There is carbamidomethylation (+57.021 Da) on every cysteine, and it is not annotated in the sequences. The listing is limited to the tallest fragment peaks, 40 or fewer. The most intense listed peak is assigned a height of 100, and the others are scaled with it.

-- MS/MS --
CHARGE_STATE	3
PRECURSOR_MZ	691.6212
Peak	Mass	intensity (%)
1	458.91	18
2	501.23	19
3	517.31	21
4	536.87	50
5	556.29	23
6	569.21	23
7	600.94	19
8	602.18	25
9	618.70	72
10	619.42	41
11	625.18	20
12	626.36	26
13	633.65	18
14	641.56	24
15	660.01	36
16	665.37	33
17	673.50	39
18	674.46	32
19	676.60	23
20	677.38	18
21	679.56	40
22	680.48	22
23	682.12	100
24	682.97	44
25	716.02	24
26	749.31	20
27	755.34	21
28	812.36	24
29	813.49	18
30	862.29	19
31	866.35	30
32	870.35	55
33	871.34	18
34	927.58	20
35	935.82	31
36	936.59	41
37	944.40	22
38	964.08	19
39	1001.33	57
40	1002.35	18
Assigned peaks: y5 at 626.36; y6 at 755.34; y7 at 870.35; y8 at 1001.33; y8^2+ at 501.23; y10^2+ at 600.94; y15^2+ at 862.29; b8 at 944.40; b9^2+ at 536.87; b10^2+ at 602.18; b11^2+ at 660.01; b16^2+ at 964.08; y7 M+1 at 871.34; y8 M+1 at 1002.35
Peptide candidates:
- WYHTGDIAQMDEDGFCK 0.99
Mods: only the fixed ones; Share of listed intensity explained: 33%; Neutral mass: 2071.842 Da; Order not fixed by the main ion series: W1-Y2, H3-I7, D13-C16

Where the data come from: Taxon: Magallana gigas. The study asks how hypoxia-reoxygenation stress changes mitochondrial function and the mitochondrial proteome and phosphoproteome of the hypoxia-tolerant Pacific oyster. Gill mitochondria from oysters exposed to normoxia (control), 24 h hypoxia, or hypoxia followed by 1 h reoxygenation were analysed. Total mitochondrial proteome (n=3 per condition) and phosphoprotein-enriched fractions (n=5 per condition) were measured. Conditions of this sample: material: gill mitochondria; extract: phosphoprotein-enriched mitochondrial proteins. The digesting enzyme was trypsin. Fragments were measured at unit resolution, so match them within 0.5 m/z.